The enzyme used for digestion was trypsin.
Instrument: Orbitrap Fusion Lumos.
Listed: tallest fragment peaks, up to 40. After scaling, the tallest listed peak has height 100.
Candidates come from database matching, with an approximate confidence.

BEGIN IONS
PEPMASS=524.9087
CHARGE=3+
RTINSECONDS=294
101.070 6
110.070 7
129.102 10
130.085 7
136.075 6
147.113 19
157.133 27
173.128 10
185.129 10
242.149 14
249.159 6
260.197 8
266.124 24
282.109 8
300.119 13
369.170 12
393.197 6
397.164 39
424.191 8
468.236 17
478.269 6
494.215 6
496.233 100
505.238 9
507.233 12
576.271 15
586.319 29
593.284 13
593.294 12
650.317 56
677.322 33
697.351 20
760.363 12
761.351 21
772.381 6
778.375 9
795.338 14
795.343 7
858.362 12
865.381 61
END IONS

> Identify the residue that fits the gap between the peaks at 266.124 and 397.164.
The gap is 131.040, which matches methionine (M), residue mass 131.040.

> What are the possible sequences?
1. AGHMVPSDQGDM(+15.99)ALK (confidence 99%)

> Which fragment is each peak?
a2 101.070 | Imm-H 110.070 | y1-H2O 129.102 | y1-NH3 130.085 | y1 147.113 | int. AL-CO 157.133 | int. AL 185.129 | y2 260.197 | b3 266.124 | int. PSD-H2O 282.109 | int. PSD 300.119 | a4 369.170 | b4 397.164 | a5 468.236 | y4 478.269 | b5 496.233 | y5-NH3 576.271 | y6-CH4SO 586.319 | b6 593.284 | y5 593.294 | y6 650.317 | y7-H2O 760.363 | y7-NH3 761.351 | y7 778.375 | b8 795.343

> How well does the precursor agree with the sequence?
Computed m/z 524.9097, giving -1.9 ppm error.